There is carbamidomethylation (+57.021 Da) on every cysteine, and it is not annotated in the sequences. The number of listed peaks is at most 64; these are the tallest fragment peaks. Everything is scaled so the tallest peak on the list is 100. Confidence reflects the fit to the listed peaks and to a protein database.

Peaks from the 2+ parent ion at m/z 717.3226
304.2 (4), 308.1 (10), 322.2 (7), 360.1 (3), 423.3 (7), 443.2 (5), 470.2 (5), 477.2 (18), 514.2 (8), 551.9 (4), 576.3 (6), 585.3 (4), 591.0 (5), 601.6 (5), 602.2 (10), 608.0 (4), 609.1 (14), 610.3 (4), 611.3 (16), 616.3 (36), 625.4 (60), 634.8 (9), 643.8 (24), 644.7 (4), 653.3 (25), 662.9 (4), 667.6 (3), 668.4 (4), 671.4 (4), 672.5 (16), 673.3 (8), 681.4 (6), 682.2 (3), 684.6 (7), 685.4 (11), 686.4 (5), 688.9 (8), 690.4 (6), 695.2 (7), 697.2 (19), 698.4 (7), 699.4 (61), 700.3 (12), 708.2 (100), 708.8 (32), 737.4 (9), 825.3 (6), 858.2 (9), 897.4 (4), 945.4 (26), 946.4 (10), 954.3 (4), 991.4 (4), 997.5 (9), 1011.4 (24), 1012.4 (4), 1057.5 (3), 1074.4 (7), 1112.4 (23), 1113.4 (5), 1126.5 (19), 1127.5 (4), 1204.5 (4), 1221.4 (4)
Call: ALHTADKPYECE (confidence 70%); alternatively ALHTGEKPYECE (confidence 20%)
Observed mass: 1432.631 Da
Peaks accounted for, assuming the first:
304.2 4 b(3)-H2O
308.1 10 y(2)
322.2 7 b(3)
360.1 3 ?
423.3 7 b(4)
443.2 5 ?
470.2 5 ?
477.2 18 b(5)-NH3
514.2 8 ?
551.9 4 ?
576.3 6 ?
585.3 4 ?
591.0 5 ?
601.6 5 ?
602.2 10 ?
608.0 4 ?
609.1 14 b(6)
610.3 4 b(6) M+1
611.3 16 ?
616.3 36 y(10)-H2O++
625.4 60 y(10)++
634.8 9 ?
643.8 24 b(11)++
644.7 4 ?
653.3 25 ?
662.9 4 ?
667.6 3 ?
668.4 4 ?
671.4 4 ?
672.5 16 ?
673.3 8 ?
681.4 6 ?
682.2 3 ?
684.6 7 ?
685.4 11 ?
686.4 5 ?
688.9 8 ?
690.4 6 ?
695.2 7 ?
697.2 19 y(5)
698.4 7 ?
699.4 61 ?
700.3 12 ?
708.2 100 prec-H2O++
708.8 32 ?
737.4 9 b(7)
825.3 6 y(6)
858.2 9 ?
897.4 4 ?
945.4 26 ?
946.4 10 ?
954.3 4 ?
991.4 4 ?
997.5 9 b(9)
1011.4 24 y(8)
1012.4 4 y(8) M+1
1057.5 3 ?
1074.4 7 ?
1112.4 23 y(9)
1113.4 5 y(9) M+1
1126.5 19 b(10)
1127.5 4 b(10) M+1
1204.5 4 ?
1221.4 4 ?

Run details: Recorded for this sample: run type: standard; material: synthetic tryptic peptide pool. Fragmentation: CID; instrument: Orbitrap Fusion ETD. The fragment scans are low resolution (about ±0.5 m/z). These are synthetic peptides, not a digest.